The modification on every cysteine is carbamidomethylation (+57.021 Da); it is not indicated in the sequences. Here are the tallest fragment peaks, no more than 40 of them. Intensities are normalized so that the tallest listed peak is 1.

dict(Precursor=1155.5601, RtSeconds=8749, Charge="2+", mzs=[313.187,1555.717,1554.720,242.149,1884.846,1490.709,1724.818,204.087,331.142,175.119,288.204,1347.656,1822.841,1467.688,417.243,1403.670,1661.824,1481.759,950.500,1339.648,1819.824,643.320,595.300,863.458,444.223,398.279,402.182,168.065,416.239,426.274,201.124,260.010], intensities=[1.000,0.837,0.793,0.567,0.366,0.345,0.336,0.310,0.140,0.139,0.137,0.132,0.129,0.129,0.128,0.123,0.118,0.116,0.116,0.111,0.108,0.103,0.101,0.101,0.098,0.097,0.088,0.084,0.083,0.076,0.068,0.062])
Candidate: LQAICGISCDELSSM[+15.9949]VLELR, 99%
Modified residues: oxidation on M15; Formula: C95H164N26O34S3; Precursor error: -0.4 ppm; Explained intensity: 78%; Backbone bonds with an ion: 12 of 19; Protein match: Thrombospondin-1 (THBS1, P07996); Precursor neutral mass: 2309.106 Da
Peak assignments: 175.119 -> y(1), 201.124 -> internal IS, 242.149 -> b(2), 288.204 -> y(2), 313.187 -> b(3), 331.142 -> internal ICG, 398.279 -> a(4), 402.182 -> internal AICG, 417.243 -> y(3), 426.274 -> b(4), 643.320 -> b(6), 863.458 -> y(7), 950.500 -> y(8), 1467.688 -> y(12), 1490.709 -> y(13)-64, 1554.720 -> y(13), 1555.717 -> y(13)+i, 1724.818 -> y(15), 1884.846 -> y(16)

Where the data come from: The sample comes from Homo sapiens. Sample conditions: strain: OVCAR433; material: exosomes from cell culture; health: epithelial ovarian cancer; method: Q Exactive LC-MS/MS. Fragmentation | HCD.